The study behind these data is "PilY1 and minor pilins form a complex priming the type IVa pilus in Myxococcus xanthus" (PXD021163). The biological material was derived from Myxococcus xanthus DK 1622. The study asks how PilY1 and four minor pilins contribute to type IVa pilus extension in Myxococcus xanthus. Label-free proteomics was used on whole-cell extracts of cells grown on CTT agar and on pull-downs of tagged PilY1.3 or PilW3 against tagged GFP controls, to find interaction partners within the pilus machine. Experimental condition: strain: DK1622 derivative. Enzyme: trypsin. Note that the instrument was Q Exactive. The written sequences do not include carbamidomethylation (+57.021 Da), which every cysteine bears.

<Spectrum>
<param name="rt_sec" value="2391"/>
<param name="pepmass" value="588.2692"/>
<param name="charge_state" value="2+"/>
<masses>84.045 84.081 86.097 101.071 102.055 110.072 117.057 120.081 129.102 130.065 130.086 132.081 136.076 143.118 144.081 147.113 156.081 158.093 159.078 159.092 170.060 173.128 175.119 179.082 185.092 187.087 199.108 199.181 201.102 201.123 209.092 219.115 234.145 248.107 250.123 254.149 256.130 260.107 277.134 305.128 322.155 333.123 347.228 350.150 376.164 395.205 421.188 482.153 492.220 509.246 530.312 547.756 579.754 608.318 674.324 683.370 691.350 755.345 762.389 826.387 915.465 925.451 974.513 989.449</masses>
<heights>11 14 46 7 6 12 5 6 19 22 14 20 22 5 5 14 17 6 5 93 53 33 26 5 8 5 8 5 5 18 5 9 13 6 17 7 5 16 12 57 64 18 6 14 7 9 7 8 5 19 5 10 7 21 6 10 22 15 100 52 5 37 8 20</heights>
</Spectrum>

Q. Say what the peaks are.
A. 762.389: y7-CH4SO | 159.092: immonium W | 322.155: a2 | 826.387: y7 | 925.451: y8-CH4SO | 175.119: y1 | 136.076: immonium Y | 691.350: y6-CH4SO | 608.318: y5 | 989.449: y8 | 509.246: y4 | 755.345: y6 | 350.150: b2 | 395.205: y3 | 421.188: b3 | 579.754: prec-NH3^2 | 158.093: y1-NH3 | 492.220: y4-NH3

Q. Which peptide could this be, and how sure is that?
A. WYAM[+15.9949]VNGYR (99%)

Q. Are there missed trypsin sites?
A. No missed cleavages.

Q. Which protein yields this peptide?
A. Matrix-associated zinc metalloprotease FibA (fibA, Q1CZD2), residues 608 to 616.

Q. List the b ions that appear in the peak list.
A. b2 and b3.

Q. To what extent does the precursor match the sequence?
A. A theoretical m/z of 588.2688 puts the error at +0.8 ppm.